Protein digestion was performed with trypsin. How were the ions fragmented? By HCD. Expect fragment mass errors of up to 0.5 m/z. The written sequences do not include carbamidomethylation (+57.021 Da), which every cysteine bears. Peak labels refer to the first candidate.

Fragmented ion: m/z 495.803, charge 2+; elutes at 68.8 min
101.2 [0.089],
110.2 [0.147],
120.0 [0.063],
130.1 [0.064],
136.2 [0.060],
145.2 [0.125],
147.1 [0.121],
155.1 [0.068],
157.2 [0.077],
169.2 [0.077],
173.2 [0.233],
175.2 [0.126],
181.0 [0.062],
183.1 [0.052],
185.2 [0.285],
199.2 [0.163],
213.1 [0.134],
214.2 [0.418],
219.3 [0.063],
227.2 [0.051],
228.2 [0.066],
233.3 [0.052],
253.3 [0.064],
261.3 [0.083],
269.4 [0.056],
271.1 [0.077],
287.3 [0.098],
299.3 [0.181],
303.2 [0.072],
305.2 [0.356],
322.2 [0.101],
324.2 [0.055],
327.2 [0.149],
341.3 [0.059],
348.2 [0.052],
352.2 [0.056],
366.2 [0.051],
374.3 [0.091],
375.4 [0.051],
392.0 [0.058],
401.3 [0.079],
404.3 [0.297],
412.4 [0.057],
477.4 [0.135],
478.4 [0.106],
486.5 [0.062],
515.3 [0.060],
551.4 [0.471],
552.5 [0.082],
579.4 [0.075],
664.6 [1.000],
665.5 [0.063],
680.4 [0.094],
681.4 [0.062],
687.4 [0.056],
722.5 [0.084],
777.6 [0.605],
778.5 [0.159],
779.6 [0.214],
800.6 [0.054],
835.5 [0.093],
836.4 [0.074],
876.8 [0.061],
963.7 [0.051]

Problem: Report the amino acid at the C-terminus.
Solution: Lysine, i.e. K.

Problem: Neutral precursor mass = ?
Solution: The m/z less the proton mass (1.00728), all multiplied by 2, is 989.591 Da.

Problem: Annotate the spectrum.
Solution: y1 +K (147.1), y3 +GT (305.2), y4 +V (404.3), y5 +F (551.4), y6 +L (664.6), y7 +I (777.6), y8 +V (876.8), b3 +GGV (214.2), b4 +I (327.2), y1-NH3 (130.1), y3-H2O (287.3), a4 (299.3), a5 (412.4), immonium F (120.0), y5 iso1 (552.5), y6 iso1 (665.5), y7 iso1 (778.5)

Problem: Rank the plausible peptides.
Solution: GGVILFVGTK, 99%

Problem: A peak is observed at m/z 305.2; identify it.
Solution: Assignment for m/z 305.2: y3, i.e. the last 3 residues (GTK), charge 1+.